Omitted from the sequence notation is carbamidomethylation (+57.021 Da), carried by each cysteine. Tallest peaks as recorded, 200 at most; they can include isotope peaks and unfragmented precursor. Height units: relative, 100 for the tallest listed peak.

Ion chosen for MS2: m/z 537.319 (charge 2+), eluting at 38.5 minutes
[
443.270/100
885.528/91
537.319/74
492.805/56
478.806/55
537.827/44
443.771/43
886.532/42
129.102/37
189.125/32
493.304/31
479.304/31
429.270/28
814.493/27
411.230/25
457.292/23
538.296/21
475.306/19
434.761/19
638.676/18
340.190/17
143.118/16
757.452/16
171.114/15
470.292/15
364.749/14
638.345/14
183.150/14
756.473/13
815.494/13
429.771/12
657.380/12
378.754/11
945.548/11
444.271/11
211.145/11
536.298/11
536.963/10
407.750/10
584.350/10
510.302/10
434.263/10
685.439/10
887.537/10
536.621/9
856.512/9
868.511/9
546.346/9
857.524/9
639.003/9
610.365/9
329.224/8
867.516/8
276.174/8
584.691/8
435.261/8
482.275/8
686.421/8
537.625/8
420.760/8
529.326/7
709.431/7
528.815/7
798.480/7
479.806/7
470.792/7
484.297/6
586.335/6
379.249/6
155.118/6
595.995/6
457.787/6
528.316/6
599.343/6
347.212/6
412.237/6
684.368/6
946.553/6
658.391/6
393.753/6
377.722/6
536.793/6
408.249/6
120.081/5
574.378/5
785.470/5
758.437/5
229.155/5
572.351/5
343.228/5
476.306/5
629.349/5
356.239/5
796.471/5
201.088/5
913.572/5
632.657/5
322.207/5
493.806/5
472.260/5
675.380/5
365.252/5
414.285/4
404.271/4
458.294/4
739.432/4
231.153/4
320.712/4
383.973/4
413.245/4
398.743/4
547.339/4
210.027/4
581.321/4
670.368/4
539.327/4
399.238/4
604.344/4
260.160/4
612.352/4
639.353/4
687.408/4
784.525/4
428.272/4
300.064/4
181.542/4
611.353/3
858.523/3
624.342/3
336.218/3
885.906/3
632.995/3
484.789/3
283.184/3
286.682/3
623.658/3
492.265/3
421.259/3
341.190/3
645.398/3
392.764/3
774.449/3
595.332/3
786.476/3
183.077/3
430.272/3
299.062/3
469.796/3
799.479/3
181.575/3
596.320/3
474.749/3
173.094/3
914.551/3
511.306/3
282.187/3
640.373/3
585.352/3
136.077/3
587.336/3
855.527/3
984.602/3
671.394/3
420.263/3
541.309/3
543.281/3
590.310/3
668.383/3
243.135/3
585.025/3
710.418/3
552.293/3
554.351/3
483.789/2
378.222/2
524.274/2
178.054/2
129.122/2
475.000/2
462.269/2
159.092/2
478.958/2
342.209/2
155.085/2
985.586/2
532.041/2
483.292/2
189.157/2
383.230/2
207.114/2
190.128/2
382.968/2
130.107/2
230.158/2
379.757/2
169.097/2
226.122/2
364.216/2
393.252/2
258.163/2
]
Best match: KFKAPLEAVA, probability 99%
Modified residues: none
Elemental formula: C51H84N12O13
Calculated monoisotopic mass: 1072.6281 Da
Intensity explained: 46%
Taxon: Homo sapiens
Neutral mass: 1072.623 Da
Annotation: 189.125 -> y2; 260.160 -> y3; 599.343 -> y6; 798.480 -> y8; 945.548 -> y9; 276.174 -> b2; 404.271 -> b3; 475.306 -> b4; 572.351 -> b5; 286.682 -> b5++; 685.439 -> b6; 343.228 -> b6++; 814.493 -> b7; 407.750 -> b7++; 885.528 -> b8; 443.270 -> b8++; 984.602 -> b9; 492.805 -> b9++; 171.114 -> y2-H2O; 258.163 -> b2-H2O; 457.292 -> b4-H2O; 554.351 -> b5-H2O; 796.471 -> b7-H2O; 398.743 -> b7-H2O++; 399.238 -> b7-NH3++; 867.516 -> b8-H2O; 868.511 -> b8-NH3; 434.263 -> b8-H2O++; 434.761 -> b8-NH3++; 483.789 -> b9-H2O++; 484.297 -> b9-NH3++; 528.316 -> p-H2O++; 528.815 -> p-NH3++; 169.097 -> internal-AP; 173.094 -> internal-EA-CO; 183.077 -> internal-EA-H2O; 183.150 -> internal-PL-CO; 201.088 -> internal-EA; 211.145 -> internal-PL; 243.135 -> internal-LE; 340.190 -> internal-PLE; 347.212 -> internal-FKA; 411.230 -> internal-APLE; 413.245 -> internal-LEAV; 120.081 -> Imm-F; 190.128 -> y2 iso1; 341.190 -> internal-PLE iso1; 408.249 -> b7++ iso1; 412.237 -> internal-APLE iso1; 435.261 -> b8-NH3++ iso1; 443.771 -> b8++ iso1; 444.271 -> b8++ iso2; 458.294 -> b4-H2O iso1; 476.306 -> b4 iso1; 493.304 -> b9++ iso1; 493.806 -> b9++ iso2; 799.479 -> y8 iso1; 815.494 -> b7 iso1; 886.532 -> b8 iso1; 887.537 -> b8 iso2; 946.553 -> y9 iso1

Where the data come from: Sample from Homo sapiens. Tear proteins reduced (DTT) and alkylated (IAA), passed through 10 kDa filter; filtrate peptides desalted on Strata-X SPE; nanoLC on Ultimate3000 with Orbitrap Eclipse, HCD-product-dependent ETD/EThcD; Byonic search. Conditions of this sample: material: tear fluid; extract: endogenous peptides (10 kDa filtrate). A protease was not used on the sample before the peptides were measured. Setup: Orbitrap Eclipse, HCD.